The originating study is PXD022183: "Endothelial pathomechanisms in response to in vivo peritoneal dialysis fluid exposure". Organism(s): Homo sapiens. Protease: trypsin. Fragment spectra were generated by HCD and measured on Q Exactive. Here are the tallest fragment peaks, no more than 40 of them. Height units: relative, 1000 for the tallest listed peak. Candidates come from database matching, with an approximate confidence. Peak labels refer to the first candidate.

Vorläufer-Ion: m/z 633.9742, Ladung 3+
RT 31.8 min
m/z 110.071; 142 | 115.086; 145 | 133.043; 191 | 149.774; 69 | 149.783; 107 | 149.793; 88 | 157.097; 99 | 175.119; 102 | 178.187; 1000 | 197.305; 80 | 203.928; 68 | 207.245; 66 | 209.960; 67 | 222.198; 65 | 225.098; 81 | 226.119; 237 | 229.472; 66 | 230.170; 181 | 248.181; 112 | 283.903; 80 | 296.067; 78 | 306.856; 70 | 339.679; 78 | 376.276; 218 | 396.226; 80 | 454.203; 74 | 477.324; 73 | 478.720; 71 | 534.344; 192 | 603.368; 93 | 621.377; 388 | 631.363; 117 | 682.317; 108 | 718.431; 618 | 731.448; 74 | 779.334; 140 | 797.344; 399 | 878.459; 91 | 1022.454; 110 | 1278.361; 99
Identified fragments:
376.276  y(1)
477.324  y(2)
534.344  y(3)
621.377  y(4)
718.431  y(5)
878.459  y(6)
225.098  b(2)
454.203  b(4)
682.317  b(6)
797.344  b(7)
1022.454  b(9)
603.368  y(4)-18
779.334  b(7)-18
226.119  int. PQ
110.071  imm. H
133.043  imm. C(cam)
230.170  intact tag
Top candidate: HSQTIDDPQC[+57.0215]PSGTK[+229.1629]
Assignment confidence: 99%
Other possibilities: none close
Molecular formula: C75[13C]4H127N22[15N]O29S; Monoisotopic mass: 1898.8995 Da; Mass error: +0.7 ppm; Cleavages seen: 10 of 14; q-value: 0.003; Organism: Homo sapiens; Order not fixed by the main ion series: H1-S2, Q3-T4, I5-D6, P8-Q9